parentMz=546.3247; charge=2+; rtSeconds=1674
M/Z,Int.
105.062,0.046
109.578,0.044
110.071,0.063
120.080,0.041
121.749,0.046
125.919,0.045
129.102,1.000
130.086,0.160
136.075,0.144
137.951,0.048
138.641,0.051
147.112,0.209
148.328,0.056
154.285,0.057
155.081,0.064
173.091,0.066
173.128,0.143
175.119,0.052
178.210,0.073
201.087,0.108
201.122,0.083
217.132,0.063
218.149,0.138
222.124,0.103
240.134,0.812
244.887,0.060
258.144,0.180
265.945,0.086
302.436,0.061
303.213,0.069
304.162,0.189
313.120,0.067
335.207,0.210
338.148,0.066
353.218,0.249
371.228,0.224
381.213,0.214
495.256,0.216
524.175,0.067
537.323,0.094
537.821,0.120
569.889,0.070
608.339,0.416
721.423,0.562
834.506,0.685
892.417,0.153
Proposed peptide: EKILLNYAK
Posterior probability: 0.99
Formula: C51H86N12O14; Calculated monoisotopic mass: 1090.6386 Da; Bonds covered: 7 of 8; Species: Flavobacterium johnsoniae
Marked peaks:
129.102 → y_1-H2O+
240.134 → b_2-H2O+
834.506 → y_7+
721.423 → y_6+
608.339 → y_5+
353.218 → b_3-H2O+
371.228 → b_3+
495.256 → y_4+
381.213 → y_3+
147.112 → y_1+
258.144 → b_2+
130.086 → y_1-NH3+
136.075 → imm. Y
218.149 → y_2+
537.821 → precursor-H2O++ isotope
537.323 → precursor-H2O++
201.122 → y_2-NH3+

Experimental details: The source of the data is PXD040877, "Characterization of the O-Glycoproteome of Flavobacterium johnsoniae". This one is from Flavobacterium johnsoniae UW101. Sample conditions: strain: UW101; extract: SDS-PAGE gel bands, trypsin digest. The enzyme used for digestion was trypsin. Measurements were performed with Orbitrap Fusion Lumos as the instrument.